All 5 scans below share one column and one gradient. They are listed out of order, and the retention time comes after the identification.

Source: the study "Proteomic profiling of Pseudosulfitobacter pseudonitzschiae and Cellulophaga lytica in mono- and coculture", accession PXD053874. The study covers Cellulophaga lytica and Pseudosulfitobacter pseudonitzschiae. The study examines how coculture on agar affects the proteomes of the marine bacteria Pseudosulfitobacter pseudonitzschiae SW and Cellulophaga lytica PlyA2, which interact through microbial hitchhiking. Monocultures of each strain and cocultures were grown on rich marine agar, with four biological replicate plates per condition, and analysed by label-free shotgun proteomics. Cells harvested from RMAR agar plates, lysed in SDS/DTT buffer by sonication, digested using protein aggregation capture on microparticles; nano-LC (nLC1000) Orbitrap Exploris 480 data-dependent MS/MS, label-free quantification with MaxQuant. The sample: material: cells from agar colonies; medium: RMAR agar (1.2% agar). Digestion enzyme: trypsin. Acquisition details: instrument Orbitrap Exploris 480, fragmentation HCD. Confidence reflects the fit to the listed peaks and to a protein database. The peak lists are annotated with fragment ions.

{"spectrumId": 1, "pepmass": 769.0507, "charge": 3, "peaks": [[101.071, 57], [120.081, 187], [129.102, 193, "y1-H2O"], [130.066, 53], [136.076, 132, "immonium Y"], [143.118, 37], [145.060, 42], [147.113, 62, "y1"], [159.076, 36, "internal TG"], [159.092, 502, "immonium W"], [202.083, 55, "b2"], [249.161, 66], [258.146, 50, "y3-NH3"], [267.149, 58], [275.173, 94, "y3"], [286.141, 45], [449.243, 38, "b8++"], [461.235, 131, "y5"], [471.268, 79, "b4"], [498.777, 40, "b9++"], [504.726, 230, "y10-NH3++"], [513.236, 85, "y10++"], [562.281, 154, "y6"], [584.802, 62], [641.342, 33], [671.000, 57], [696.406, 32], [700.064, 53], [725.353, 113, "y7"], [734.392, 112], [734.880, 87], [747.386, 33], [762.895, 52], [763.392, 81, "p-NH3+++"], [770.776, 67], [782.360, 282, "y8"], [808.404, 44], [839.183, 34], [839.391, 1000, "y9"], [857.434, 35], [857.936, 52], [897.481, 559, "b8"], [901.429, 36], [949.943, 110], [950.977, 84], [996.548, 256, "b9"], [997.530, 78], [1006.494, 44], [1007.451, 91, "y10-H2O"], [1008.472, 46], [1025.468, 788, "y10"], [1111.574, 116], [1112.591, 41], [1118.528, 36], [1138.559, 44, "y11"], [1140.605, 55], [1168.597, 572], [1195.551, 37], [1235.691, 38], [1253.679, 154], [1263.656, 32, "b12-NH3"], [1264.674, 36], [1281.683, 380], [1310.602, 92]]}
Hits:
1. NSIRPTLDVNGIWGGYTGEGAK: 90%
tR = 32.5 min

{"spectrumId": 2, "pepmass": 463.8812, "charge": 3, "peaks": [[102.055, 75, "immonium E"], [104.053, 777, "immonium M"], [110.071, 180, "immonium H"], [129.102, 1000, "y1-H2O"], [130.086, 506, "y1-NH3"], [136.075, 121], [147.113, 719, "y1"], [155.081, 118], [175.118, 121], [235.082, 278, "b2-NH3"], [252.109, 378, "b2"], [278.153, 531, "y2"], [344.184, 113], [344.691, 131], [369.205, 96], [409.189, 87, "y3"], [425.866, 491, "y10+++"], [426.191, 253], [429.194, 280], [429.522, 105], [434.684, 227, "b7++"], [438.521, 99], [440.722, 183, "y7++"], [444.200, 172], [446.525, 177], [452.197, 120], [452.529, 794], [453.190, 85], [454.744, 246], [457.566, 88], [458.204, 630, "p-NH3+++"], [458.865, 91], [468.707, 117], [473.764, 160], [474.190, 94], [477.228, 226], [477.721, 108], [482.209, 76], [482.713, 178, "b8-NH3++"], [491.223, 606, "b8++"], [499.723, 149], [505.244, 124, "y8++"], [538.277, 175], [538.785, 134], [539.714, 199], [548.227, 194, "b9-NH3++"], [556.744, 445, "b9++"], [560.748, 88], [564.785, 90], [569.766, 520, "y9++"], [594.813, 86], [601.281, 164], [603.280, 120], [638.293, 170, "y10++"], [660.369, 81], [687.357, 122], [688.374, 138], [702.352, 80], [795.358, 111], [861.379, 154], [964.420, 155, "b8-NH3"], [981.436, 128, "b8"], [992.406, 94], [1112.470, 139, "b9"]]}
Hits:
1. NHEEDRSIMMK: 99%
tR = 11.1 min

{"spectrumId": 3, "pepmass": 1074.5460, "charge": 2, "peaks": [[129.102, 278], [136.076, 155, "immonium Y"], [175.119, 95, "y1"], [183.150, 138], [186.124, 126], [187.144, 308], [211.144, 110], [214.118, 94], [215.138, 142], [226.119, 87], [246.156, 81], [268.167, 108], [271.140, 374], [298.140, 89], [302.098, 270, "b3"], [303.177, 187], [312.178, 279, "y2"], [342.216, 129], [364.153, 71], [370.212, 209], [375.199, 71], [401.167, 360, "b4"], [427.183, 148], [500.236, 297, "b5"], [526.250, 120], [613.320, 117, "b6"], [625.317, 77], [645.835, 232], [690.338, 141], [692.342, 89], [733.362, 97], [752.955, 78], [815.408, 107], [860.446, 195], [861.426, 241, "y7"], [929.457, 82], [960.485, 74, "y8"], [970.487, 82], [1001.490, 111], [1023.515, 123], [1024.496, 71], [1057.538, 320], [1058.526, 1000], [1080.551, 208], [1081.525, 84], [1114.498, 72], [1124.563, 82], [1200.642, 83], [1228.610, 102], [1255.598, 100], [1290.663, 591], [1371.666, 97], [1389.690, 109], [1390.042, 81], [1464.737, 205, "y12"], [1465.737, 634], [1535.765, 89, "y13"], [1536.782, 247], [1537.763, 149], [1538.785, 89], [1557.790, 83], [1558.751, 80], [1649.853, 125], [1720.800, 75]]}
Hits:
1. N(deam)GEVVIAPIMYVALSYDHR: 98%
tR = 50.6 min

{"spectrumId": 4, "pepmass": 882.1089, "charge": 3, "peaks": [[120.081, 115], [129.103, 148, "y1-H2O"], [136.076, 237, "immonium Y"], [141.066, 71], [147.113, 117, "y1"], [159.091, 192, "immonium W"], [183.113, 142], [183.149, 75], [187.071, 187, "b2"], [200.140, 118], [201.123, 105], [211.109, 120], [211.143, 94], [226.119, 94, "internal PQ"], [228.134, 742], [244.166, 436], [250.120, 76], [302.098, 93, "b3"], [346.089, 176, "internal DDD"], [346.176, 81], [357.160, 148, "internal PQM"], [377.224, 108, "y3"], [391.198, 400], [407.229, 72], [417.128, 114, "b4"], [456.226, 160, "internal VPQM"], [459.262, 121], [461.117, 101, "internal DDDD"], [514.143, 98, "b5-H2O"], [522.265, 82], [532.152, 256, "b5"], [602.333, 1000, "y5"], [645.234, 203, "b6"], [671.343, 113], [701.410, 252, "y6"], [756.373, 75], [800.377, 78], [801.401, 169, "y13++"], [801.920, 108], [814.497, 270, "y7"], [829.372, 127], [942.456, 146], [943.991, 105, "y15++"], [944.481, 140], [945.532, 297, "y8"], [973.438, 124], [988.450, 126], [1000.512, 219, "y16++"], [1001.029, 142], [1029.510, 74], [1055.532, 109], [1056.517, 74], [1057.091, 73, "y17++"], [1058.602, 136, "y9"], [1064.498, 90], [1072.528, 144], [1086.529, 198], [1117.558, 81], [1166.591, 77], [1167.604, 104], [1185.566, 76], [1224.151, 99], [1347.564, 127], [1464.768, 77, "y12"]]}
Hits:
1. ADDDDIIWVHDYQLMLVPQMVK: 90%
tR = 48.0 min

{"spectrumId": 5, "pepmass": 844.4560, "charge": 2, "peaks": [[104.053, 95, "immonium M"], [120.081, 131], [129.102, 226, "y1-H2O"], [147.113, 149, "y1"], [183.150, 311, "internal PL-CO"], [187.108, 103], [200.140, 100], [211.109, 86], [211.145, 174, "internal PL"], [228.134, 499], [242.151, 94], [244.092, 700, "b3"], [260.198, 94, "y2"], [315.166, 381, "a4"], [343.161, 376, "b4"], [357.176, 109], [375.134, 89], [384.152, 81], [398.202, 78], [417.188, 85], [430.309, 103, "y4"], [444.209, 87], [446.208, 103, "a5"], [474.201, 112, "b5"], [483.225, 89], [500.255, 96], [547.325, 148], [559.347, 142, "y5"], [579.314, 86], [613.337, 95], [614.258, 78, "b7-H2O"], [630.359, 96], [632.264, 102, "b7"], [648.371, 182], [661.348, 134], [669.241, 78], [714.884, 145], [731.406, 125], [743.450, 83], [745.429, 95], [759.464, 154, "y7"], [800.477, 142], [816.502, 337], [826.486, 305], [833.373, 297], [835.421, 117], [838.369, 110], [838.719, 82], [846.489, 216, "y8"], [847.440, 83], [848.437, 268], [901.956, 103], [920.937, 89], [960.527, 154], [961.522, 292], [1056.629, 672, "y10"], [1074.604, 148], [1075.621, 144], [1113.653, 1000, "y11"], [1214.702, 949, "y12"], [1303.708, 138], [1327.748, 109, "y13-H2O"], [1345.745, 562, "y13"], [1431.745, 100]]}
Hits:
1. GADVMTGPLSSIEGLLK: 99%
tR = 49.1 min